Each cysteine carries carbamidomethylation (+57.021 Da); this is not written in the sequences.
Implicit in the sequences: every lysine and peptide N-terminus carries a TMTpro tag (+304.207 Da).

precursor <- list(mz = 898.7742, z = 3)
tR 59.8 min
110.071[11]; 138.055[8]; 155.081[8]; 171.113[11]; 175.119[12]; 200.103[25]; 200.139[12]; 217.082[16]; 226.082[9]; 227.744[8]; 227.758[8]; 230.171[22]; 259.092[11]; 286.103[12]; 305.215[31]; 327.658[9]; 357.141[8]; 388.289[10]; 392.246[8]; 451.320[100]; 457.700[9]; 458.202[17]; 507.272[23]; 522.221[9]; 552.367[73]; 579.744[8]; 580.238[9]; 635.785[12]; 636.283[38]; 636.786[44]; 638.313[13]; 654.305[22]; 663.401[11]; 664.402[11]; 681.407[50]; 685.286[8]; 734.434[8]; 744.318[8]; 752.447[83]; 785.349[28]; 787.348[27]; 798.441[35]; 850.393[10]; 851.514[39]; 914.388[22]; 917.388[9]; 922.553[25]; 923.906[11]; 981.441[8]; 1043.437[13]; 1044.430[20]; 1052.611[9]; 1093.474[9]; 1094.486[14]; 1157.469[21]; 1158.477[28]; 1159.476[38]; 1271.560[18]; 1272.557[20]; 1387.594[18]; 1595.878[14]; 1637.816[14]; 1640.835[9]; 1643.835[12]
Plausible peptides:
1. SDM[+15.9949]MEENIDTSAQAVAETK | 0.75
2. SDMM[+15.9949]EENIDTSAQAVAETK | 0.25
Localization is not certain.
Species: Homo sapiens
Annotation for the leading candidate: 171.113 -> internal AV, 200.103 -> internal AQ, 217.082 -> internal DT, 259.092 -> internal EE, 305.215 -> cleaved tag, 392.246 -> b1, 451.320 -> y1, 507.272 -> b2, 552.367 -> y2, 654.305 -> b3, 663.401 -> y3-H2O, 681.407 -> y3, 734.434 -> y4-H2O, 752.447 -> y4, 785.349 -> b4, 850.393 -> b5-CH4SO, 851.514 -> y5, 914.388 -> b5, 922.553 -> y6, 1043.437 -> b6, 1093.474 -> b7-CH4SO, 1157.469 -> b7, 1158.477 -> b7 isotope, 1159.476 -> b7 2nd isotope

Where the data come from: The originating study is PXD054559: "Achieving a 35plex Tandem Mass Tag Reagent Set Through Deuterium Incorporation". The sample under study is from Homo sapiens. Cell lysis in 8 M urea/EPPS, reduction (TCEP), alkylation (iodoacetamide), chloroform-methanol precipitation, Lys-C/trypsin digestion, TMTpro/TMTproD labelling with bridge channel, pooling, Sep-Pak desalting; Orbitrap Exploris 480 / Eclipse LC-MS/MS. Experimental condition: material: cells. The sample was digested using trypsin. Peptide fragmentation: HCD.